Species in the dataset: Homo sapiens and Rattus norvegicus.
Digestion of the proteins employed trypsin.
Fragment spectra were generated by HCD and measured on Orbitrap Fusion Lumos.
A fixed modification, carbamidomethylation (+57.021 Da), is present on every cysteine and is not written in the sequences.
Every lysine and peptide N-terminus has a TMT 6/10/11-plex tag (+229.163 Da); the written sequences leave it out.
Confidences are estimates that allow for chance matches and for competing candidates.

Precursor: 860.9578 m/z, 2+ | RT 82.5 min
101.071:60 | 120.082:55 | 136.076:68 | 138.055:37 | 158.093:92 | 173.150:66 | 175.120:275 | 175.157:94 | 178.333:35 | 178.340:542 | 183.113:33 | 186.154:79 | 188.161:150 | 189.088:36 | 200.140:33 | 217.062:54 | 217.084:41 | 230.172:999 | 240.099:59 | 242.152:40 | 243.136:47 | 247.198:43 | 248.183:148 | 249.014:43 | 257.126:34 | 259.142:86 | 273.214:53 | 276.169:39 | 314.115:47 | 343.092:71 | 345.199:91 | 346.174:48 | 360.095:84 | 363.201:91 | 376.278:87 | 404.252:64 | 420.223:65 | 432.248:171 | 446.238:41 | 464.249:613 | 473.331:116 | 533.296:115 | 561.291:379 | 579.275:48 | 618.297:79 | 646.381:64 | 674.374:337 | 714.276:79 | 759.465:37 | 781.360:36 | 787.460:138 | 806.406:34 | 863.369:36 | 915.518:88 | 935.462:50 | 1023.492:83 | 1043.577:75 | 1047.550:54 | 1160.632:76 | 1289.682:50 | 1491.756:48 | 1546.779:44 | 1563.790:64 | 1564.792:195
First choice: W[Oxidation]ELLQQVDTSTR, probability 90%
Molecular formula: C72[13C]4H122N19[15N]O25 | Error: +0.9 ppm | Backbone bonds with an ion: 11 of 11 | Order taken from the database: none
Ion assignments: 101.071 [imm. Q]; 158.093 [y1-NH3]; 175.120 [y1]; 189.088 [internal TS]; 217.084 [internal DT]; 230.172 [whole tag]; 242.152 [internal LQ]; 243.136 [internal EL]; 257.126 [internal QQ]; 259.142 [y2-NH3]; 276.169 [y2]; 346.174 [y3-NH3]; 363.201 [y3]; 404.252 [a1]; 432.248 [b1]; 446.238 [y4-H2O]; 464.249 [y4]; 533.296 [a2]; 561.291 [b2]; 579.275 [y5]; 646.381 [a3]; 674.374 [b3]; 759.465 [a4]; 787.460 [b4]; 806.406 [y7]; 915.518 [b5]; 1043.577 [b6]; 1047.550 [y9]; 1160.632 [y10]; 1289.682 [y11]